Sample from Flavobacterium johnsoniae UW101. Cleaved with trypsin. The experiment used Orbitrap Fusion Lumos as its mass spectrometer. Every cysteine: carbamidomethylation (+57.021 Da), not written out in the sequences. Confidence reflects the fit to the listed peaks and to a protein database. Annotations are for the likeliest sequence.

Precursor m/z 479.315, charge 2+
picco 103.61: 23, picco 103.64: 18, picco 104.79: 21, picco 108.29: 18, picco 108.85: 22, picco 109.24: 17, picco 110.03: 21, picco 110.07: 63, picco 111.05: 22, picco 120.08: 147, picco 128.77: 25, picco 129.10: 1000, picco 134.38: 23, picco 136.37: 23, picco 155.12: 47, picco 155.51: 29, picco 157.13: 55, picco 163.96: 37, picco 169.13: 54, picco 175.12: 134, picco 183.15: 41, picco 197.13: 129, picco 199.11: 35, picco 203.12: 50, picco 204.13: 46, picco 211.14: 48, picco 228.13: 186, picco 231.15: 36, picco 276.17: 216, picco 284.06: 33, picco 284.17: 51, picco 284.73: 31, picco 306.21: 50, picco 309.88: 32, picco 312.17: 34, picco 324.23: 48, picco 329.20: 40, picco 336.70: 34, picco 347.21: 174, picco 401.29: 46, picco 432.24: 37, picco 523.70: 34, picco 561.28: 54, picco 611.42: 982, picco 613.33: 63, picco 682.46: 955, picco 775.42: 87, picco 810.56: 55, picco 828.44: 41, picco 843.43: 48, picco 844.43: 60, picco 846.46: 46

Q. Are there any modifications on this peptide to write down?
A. No reportable modification.

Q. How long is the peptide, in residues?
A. Residues: 8.

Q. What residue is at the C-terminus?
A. That is arginine (R).

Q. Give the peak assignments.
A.
m/z 175.12: y1 +R
m/z 401.29: y3 +II
m/z 611.42: y5 +PL
m/z 306.21: y5^2
m/z 682.46: y6 +A
m/z 810.56: y7 +K
m/z 276.17: b2 +FK
m/z 347.21: b3 +A
m/z 329.20: b3-H2O
m/z 183.15: int(PL-CO)
m/z 211.14: int(PL)
m/z 324.23: int(PLI)
m/z 120.08: imm F

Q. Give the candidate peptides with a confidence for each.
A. FKAPLIIR
Confidence: 0.99

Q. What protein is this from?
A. Candidate alpha-glycosyltransferase Glycosyltransferase family 4 (Fjoh_0299, A5FN87), residues 109 to 116.